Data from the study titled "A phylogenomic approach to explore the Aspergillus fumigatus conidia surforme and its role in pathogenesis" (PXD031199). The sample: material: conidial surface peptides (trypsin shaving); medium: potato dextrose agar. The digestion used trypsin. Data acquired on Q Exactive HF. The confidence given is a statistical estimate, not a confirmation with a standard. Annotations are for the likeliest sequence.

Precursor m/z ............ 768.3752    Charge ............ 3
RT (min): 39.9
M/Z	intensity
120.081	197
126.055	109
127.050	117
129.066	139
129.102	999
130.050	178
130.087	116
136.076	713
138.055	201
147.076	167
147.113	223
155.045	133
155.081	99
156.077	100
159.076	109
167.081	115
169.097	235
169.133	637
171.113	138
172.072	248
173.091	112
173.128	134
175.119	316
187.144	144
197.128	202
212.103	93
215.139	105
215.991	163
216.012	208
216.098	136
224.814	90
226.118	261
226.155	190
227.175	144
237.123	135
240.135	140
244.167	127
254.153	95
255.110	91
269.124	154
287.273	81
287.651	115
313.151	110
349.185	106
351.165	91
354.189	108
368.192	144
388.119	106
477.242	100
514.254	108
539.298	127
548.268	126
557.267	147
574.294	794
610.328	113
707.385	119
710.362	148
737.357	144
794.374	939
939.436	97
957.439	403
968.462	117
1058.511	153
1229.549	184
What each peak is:
| m/z | ion |
|---|---|
| 136.08 | Imm-Y |
| 155.05 | b2-NH3 |
| 169.10 | int(AP) |
| 169.13 | int(PV-CO) |
| 171.11 | int(VA) |
| 172.07 | b2 |
| 175.12 | y1 |
| 197.13 | int(PV) |
| 212.10 | int(NP) |
| 216.10 | int(NT) |
| 226.12 | int(PQ) |
| 269.12 | b3 |
| 287.65 | y5++ |
| 313.15 | int(PQS) |
| 349.19 | y3 |
| 351.17 | b4-NH3 |
| 368.19 | b4 |
| 477.24 | y4 |
| 557.27 | y5-NH3 |
| 574.29 | y5 |
| 610.33 | int(PVADRA) |
| 710.36 | b7 |
| 737.36 | y6 |
| 794.37 | y7 |
| 939.44 | y8-H2O |
| 957.44 | y8 |
| 968.46 | y18++ |
| 1229.55 | y11 |
Candidate: GNPVADRAPPVGNTYGYPQSSR (0.99)
Chemical formula: C99H151N31O33
Calculated mass: 2302.1091 Da
Error: -2.3 ppm
Matched intensity: 55%
Bonds covered: 12 of 21
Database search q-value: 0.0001
Residues whose order the peaks leave open: G1-N2, A5-R7, A8-V11, G12-T14